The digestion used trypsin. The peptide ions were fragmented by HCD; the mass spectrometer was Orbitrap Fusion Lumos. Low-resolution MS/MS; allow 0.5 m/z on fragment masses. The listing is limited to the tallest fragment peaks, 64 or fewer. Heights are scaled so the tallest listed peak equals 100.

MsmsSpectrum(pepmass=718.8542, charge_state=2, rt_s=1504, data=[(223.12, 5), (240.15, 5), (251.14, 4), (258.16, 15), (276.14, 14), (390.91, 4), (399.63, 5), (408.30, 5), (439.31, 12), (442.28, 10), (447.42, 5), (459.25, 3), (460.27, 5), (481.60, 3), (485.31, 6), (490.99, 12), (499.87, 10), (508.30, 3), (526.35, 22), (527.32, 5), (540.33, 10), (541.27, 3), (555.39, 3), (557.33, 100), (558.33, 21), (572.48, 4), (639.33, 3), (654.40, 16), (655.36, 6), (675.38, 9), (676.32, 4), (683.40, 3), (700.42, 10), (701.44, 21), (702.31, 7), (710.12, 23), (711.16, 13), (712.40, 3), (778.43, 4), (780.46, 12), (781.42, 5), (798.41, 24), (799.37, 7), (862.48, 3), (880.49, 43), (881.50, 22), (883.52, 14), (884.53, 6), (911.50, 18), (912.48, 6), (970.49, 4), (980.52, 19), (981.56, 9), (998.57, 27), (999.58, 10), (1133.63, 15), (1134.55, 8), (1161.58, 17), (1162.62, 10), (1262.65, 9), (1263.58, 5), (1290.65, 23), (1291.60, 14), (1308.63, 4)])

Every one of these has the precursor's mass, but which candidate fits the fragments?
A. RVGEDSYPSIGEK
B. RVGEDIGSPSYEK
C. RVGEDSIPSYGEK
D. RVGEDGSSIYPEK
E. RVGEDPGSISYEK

Answer: E (RVGEDPGSISYEK).

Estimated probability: 99%
Fragment assignments:
y2: 276.14
y3: 439.31
y4: 526.35
y5: 639.33
y8: 880.49
b4: 442.28
b5: 557.33
b6: 654.40
b8: 798.41
b9: 911.50
b10: 998.57
b10++: 499.87
b11: 1161.58
b12: 1290.65
y2-H2O: 258.16
y4-H2O: 508.30
y8-H2O: 862.48
b5-NH3: 540.33
b8-H2O: 780.46
b10-H2O: 980.52
a7: 683.40
a9: 883.52
a10: 970.49
a11: 1133.63
y12-H2O or a12: 1262.65
precursor-H2O++: 710.12
y4 13C: 527.32
b5-NH3 13C: 541.27
b5 13C: 558.33
b6 13C: 655.36
b8 13C: 799.37
y8 13C: 881.50
b9 13C: 912.48
b10-H2O 13C: 981.56
b10 13C: 999.58
b11 13C: 1162.62
b12 13C: 1291.60